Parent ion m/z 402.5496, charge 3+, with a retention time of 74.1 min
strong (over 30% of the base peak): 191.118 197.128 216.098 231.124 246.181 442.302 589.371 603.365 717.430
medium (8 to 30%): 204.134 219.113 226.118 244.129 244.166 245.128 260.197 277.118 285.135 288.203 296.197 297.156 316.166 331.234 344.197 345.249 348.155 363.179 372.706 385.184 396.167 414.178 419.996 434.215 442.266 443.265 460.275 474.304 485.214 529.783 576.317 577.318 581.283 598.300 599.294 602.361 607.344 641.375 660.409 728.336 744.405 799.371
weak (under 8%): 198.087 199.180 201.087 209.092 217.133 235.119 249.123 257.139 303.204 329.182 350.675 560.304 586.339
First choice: FADKHFEALK
Probability: 99%
Mods: none | Theoretical neutral mass: 1204.6241 Da | Backbone bonds with an ion: 7 of 9 | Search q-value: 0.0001 | Species: Chlorobaculum tepidum | Neutral mass: 1204.627 Da | Order not fixed by the main ion series: D3-K4, L9-K10
Fragment annotation:
- 191.12: a2
- 219.11: b2
- 260.20: y2
- 331.23: y3
- 372.71: y6^2
- 442.27: y4-H2O
- 460.28: y4
- 529.78: y9^2
- 581.28: b5-H2O
- 599.29: b5
- 607.34: y5
- 744.41: y6
Apparently also in the isolation window: SGAFPVVK (2+, m/z 402.73): b3 216.10, y2 246.18, y3 345.25, y4 442.30, y5 589.37, y6 660.41, y7 717.43

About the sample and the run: Species sampled: Chlorobaculum tepidum TLS. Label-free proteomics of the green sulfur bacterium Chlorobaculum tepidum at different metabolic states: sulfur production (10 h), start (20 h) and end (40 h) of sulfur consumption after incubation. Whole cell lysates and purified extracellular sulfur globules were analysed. Sample details: material: whole cell lysate; time: 20 hours post incubation. Proteolysis: trypsin. Fragmentation by HCD.